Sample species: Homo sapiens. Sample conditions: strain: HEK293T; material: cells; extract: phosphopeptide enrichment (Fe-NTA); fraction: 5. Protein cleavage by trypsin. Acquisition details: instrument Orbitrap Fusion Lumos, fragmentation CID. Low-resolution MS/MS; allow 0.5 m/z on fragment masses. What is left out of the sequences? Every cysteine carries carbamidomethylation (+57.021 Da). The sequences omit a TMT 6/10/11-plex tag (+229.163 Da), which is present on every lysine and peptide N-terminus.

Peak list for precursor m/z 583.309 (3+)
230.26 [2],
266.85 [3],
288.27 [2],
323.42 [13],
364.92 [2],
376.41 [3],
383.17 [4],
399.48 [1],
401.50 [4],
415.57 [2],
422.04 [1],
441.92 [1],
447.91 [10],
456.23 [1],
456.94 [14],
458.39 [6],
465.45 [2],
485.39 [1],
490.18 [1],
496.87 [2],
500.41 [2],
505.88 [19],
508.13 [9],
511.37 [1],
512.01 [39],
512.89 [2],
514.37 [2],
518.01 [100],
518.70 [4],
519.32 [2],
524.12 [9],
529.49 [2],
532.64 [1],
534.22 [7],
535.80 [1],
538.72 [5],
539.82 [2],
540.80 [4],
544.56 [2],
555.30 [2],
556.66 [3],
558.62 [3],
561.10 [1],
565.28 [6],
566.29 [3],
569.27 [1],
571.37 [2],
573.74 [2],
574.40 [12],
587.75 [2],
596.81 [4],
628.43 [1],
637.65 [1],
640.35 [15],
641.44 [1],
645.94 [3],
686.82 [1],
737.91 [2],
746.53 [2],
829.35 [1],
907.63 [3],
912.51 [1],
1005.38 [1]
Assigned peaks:
y1 376.41
y2++ 266.85
y3++ 323.42
y6++ 505.88
y8++ 645.94
b2 458.39
b3 571.37
y6-H3PO4++ 456.94
b4-H3PO4 640.35
b4-H3PO4 isotope 641.44
Rank 1: IDIS[Phospho]PS[Phospho]TLRK [likely, 80%]; IDIS[Phospho]PST[Phospho]LRK [long shot, 20%]
The site of the modification is ambiguous.
From protein: Bcl-2-associated transcription factor 1 (BCLAF1, Q9NYF8); Location: 655-664; Organism: Homo sapiens